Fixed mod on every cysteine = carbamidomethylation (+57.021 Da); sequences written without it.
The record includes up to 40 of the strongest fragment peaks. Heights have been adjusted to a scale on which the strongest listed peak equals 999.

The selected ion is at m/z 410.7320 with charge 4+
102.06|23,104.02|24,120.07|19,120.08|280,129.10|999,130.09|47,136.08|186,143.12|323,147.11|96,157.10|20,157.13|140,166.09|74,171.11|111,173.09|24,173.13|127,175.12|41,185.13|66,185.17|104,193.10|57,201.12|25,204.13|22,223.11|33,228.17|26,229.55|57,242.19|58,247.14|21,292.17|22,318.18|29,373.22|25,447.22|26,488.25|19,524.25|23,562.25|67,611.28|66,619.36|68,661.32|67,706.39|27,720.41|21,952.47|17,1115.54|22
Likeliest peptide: LAVLKYYKVDENGK
Confidence: 0.99
Mass error: +0.5 ppm | Matched intensity: 52% | Bond coverage: 9 of 13 | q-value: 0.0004 | Protein match: Ubiquitin-ribosomal protein eS31 fusion protein (Rps27a, P62983) | Measured neutral mass: 1638.899 Da | Order taken from the database: L1-A2, V3-K5, Y7-K8
What each peak is: 102.06 = immonium E | 129.10 = y1-H2O | 130.09 = y1-NH3 | 136.08 = immonium Y | 147.11 = y1 | 157.13 = a2 | 185.13 = b2 | 204.13 = y2 | 318.18 = y3 | 447.22 = y4 | 562.25 = y5 | 661.32 = y6 | 952.47 = y8 | 1115.54 = y9

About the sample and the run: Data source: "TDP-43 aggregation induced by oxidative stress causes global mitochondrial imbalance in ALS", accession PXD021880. The biological source of the sample is Mus musculus. Protease: trypsin. The spectra were recorded on Q Exactive HF. Note that fragments of known charge are reported as if singly charged.